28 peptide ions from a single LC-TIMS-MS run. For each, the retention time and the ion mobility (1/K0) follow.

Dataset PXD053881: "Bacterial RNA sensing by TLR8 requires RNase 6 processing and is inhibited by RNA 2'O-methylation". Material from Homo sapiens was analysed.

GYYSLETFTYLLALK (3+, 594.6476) RT 92.0 min; 1/K0 = 0.883
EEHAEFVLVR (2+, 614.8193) RT 36.6 min; 1/K0 = 0.914
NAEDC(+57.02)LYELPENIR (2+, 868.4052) RT 67.9 min; 1/K0 = 1.056
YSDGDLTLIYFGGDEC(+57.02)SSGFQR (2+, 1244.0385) RT 82.1 min; 1/K0 = 1.282
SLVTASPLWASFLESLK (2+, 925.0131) RT 94.5 min; 1/K0 = 1.122
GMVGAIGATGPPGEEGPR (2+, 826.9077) RT 42.5 min; 1/K0 = 1.028
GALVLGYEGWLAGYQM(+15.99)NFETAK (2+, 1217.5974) RT 87.1 min; 1/K0 = 1.292
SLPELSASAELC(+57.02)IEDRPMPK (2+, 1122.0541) RT 68.4 min; 1/K0 = 1.337
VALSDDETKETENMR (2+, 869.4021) RT 23.5 min; 1/K0 = 1.081
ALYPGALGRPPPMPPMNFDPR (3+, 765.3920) RT 76.6 min; 1/K0 = 0.899
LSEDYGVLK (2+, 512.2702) RT 35.0 min; 1/K0 = 0.835
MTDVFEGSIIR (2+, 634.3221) RT 64.4 min; 1/K0 = 0.921
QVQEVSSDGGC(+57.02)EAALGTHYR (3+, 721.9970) RT 29.0 min; 1/K0 = 0.956
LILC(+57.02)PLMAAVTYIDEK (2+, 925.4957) RT 91.7 min; 1/K0 = 1.132
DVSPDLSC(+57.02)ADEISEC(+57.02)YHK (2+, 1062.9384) RT 52.4 min; 1/K0 = 1.180
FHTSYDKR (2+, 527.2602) RT 4.4 min; 1/K0 = 0.844
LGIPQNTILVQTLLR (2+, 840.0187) RT 86.2 min; 1/K0 = 1.084
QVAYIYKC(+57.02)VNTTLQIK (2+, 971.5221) RT 61.2 min; 1/K0 = 1.215
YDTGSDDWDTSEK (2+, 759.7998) RT 25.6 min; 1/K0 = 0.985
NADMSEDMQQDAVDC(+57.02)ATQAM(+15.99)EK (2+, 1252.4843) RT 50.8 min; 1/K0 = 1.238
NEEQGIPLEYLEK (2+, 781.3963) RT 66.2 min; 1/K0 = 1.007
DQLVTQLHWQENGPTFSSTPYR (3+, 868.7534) RT 71.5 min; 1/K0 = 0.933
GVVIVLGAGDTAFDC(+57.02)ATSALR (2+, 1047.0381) RT 84.1 min; 1/K0 = 1.185
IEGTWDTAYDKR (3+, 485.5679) RT 28.1 min; 1/K0 = 0.725
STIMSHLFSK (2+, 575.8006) RT 45.1 min; 1/K0 = 0.887
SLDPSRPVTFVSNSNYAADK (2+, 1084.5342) RT 51.2 min; 1/K0 = 1.189
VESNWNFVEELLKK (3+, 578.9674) RT 84.1 min; 1/K0 = 0.810
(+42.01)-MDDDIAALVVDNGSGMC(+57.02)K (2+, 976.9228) RT 87.8 min; 1/K0 = 1.230